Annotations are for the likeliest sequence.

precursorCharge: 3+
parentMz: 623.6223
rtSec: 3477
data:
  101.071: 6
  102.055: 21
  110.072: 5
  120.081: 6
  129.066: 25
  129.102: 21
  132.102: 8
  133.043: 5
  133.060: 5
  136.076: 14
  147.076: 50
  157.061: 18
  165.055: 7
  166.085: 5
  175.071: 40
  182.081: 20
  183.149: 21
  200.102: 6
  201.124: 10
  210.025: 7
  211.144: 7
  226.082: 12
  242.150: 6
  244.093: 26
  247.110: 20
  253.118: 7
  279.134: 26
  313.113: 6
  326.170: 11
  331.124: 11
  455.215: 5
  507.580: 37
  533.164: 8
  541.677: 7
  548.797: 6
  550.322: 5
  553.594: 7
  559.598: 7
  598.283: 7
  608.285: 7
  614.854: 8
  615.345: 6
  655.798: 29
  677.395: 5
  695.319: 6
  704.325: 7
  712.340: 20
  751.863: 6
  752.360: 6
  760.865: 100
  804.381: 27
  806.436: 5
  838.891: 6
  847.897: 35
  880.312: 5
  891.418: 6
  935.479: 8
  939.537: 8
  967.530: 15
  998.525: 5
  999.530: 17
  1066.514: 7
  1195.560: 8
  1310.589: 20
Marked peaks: Imm-E (102.055); y1 (132.102); a2 (147.076); b2-18 (157.061); b2 (175.071); int(PI-28) (183.149); y2-18 (201.124); int(PI) (211.144); b3-18 (244.093); int(PID) (326.170); b4-18 (331.124); int(PIDE) (455.215); y10^2+ (598.283); y11^2+ (655.798); y6 (677.395); y12^2+ (712.340); y13-18^2+ (751.863); y13-17^2+ (752.360); y13^2+ (760.865); y14^2+ (804.381); y7 (806.436); y15-18^2+ (838.891); y15^2+ (847.897); y16^2+ (891.418); y8 (935.479); y9 (1066.514); y10 (1195.560); y11 (1310.589)
Top hit: SSSSPIDEMEERKSSSL (0.99)
Mods: none | Chemical formula: C74H125N21O33S | Calculated mass: 1867.8469 Da | Share of listed intensity explained: 59% | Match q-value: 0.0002 | Protein: Triple functional domain protein (TRIO, O75962) | Protein positions: 1951-1967 | Measured neutral mass: 1867.845 Da | Order taken from the database: R12-S16

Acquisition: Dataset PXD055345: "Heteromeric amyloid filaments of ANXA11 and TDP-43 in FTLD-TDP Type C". The sample analysed here came from Homo sapiens. Sample conditions: material: prefrontal cortex, sarkosyl-insoluble filament extract; clinical group: FTLD-TDP type C; extract: sarkosyl-insoluble, chymotrypsin digest; fraction: 1. The proteins had been digested by chymotrypsin. Precursors were fragmented using HCD; instrument: Q Exactive Plus.